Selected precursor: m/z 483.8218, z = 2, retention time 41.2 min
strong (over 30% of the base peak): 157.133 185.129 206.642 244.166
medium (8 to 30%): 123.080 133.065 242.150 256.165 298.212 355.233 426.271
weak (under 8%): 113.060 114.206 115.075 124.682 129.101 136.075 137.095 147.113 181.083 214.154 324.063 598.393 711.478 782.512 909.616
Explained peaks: 147.11 y1, 244.17 y2, 598.39 y5, 711.48 y6, 782.51 y7, 185.13 b2, 256.17 b3, 129.10 y1-H2O, 157.13 a2, 214.15 int. LQ-CO, 242.15 int. LQ, 298.21 int. IAL, 355.23 int. LLQ, 426.27 int. ALLQ
Proposed sequence: AIALLQIPK
Confidence: firm
Modified residues: none | Mass error: +1.8 ppm | Backbone bonds with an ion: 5 of 8 | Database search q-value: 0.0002 | Protein's organism: Pyrococcus furiosus

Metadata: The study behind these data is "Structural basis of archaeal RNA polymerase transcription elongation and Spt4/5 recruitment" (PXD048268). Taxon: Pyrococcus furiosus. Experimental condition: strain: HisOnly; material: His-tag affinity eluate from cell lysate; genotype: plasmid expressing 6xHis-tag only; treatment: pulldown bait: His-tag only (control); time: 12 hours growth; medium: half-strength SME with yeast extract, peptone, pyruvate; setting: 95 °C, anaerobic. Digestion was done with trypsin. The data come from Q Exactive HF.